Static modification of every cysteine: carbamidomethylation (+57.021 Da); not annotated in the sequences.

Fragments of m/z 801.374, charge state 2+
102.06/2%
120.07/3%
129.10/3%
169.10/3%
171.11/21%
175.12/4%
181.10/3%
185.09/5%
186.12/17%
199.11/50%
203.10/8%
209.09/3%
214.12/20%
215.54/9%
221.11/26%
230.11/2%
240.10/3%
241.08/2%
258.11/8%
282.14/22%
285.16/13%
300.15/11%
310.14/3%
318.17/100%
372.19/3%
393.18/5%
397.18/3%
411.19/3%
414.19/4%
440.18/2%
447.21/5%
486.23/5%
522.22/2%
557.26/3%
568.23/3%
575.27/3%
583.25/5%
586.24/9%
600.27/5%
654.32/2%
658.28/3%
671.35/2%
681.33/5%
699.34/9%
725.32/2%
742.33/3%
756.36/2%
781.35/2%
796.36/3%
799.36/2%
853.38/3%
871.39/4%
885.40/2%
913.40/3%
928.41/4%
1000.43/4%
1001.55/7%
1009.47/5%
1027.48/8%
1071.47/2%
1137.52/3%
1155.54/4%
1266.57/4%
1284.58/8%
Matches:
  NVASGGGGVGDGVQEPTT (very high, 99%)
Chemical formula: C64H104N20O28; Theoretical neutral mass: 1600.7329 Da; Intensity explained: 76%; From protein: Dynamin-1-like protein (DNM1L, O00429); Protein positions: 569-586; Precursor neutral mass: 1600.733 Da; Termini: one end was not made by the enzyme; Order taken from the database: N1-V2
Fragment matches: y3 318.17 | int. PT 199.11 | y2 221.11 | int. VA 171.11 | b2 214.12 | a2 186.12 | b3 285.16 | y3-18 300.15 | b9 699.34 | int. QE 258.11 | b13 1027.48 | b15 1284.58 | y2-18 203.10 | b8 600.27 | y4 447.21 | b6 486.23 | b9-18 681.33 | b8-17 583.25 | b13-18 1009.47 | b14 1155.54 | b11 871.39 | b15-18 1266.57 | b12 928.41 | y5 575.27 | b14-18 1137.52 | int. PT-18 181.10 | y5-18 557.26 | b4 372.19 | b11-18 853.38 | y1 120.07 | int. QE-18 240.10 | int. QE-28 230.11 | b10 756.36 | y1-18 102.06 | a9 671.35 | y9-18 885.40

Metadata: Derived from Homo sapiens. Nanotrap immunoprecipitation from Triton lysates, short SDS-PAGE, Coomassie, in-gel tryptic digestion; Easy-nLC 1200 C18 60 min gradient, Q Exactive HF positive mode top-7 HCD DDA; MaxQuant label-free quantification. Experimental condition: strain: U2OS; material: cell lysate pull-down (bound fraction); extract: nanotrap immunoprecipitation. The proteins had been digested by trypsin. Spectra were acquired on Q Exactive HF. Peaks come from MaxQuant's processed lists, in which most multiply charged fragments are given as 1+.